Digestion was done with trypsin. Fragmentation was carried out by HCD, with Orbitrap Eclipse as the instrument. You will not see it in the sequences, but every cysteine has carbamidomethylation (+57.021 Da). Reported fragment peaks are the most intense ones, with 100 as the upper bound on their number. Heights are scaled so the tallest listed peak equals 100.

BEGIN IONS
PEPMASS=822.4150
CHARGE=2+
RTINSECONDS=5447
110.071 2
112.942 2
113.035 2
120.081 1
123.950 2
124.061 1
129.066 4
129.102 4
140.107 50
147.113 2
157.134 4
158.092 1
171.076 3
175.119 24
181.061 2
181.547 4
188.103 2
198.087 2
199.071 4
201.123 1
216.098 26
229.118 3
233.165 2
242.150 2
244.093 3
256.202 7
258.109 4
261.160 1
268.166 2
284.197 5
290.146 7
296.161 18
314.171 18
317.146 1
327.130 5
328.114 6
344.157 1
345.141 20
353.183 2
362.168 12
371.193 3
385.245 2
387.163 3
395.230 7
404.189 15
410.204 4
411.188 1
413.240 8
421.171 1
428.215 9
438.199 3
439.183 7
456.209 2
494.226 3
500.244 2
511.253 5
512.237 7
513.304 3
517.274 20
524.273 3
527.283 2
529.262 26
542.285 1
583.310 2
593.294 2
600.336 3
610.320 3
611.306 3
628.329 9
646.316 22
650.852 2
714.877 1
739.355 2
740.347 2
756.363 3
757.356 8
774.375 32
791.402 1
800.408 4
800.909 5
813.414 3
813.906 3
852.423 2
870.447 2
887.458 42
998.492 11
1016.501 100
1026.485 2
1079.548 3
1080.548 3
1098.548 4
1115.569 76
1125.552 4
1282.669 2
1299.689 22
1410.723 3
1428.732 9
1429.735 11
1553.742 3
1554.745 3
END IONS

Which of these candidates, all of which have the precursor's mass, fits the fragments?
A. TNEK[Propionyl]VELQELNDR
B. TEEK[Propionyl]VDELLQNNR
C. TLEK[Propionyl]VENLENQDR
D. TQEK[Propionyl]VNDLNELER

Choice A (TNEK[Propionyl]VELQELNDR).

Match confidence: very likely
Peak labels:
1016.50: y8
1115.57: y9
887.46: y7
774.38: y6
216.10: b2
529.26: b4
175.12: y1
1299.69: y10
646.32: y5
345.14: b3
517.27: y4
314.17: internal EK[Propionyl]
296.16: internal EK[Propionyl]-18
404.19: y3
998.49: y8-18
1429.74: y11 iso1
1428.73: y11
428.22: internal NEK[Propionyl]
628.33: b5
413.24: internal EK[Propionyl]V
512.24: b4-17
395.23: internal EK[Propionyl]V-18
290.15: y2
256.20: internal K[Propionyl]V-28
328.11: b3-17
284.20: internal K[Propionyl]V
511.25: b4-18
327.13: b3-18
1098.55: y9-17
410.20: internal NEK[Propionyl]-18
199.07: b2-17
258.11: internal QE
756.36: y6-18
244.09: internal NE
371.19: internal ELQ
813.91: precursor-17(2+)
1410.72: y11-18
229.12: internal VE
600.34: a5
611.31: b5-17
387.16: y3-17
610.32: b5-18
813.41: precursor-18(2+)
353.18: internal ELQ-18
198.09: b2-18
740.35: b6-17
500.24: y4-17
188.10: a2
242.15: internal LQ
739.36: b6-18
1282.67: y10-17
527.28: internal NEK[Propionyl]V
158.09: y1-17
317.15: a3
201.12: internal VE-28
542.29: internal EK[Propionyl]VE
714.88: y11(2+)